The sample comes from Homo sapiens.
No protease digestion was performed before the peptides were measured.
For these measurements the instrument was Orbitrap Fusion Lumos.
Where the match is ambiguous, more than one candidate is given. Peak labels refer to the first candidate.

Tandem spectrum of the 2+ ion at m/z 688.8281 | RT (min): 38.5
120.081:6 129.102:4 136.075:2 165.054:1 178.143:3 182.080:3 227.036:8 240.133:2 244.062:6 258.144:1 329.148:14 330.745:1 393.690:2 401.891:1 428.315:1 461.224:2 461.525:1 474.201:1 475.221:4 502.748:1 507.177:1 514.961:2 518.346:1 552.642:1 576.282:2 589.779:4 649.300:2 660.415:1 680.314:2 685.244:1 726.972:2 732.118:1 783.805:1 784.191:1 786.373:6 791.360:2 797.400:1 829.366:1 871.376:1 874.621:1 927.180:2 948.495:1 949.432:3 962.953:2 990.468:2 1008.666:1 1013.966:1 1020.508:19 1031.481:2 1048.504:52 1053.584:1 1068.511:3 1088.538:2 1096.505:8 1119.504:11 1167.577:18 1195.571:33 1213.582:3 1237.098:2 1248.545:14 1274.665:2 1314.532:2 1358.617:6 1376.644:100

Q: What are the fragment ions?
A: 182.080: y1 +Y, 329.148: y2 +F, 990.468: y7, 1119.504: y8 +E, 1248.545: y9 +E, 258.144: b2 +KE, 786.373: b6, 393.690: b6^2, 949.432: b7 +Y, 475.221: b7^2, 1048.504: b8 +V, 1195.571: b9 +F, 240.133: b2-H2O, 1031.481: b8-NH3, 589.779: b9-NH3^2, 1020.508: a8, 1167.577: a9, 680.314: p-NH3^2, 1376.644: p, 120.081: imm F, 136.075: imm Y

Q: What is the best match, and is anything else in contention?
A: KEEQRDYVFY
Chance of being right: 99%
Runners-up: none found

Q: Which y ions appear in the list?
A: y1, y2, y7, y8 and y9.

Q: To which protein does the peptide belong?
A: Mitochondrial fission 1 protein (FIS1, Q9Y3D6), residues 67 to 76.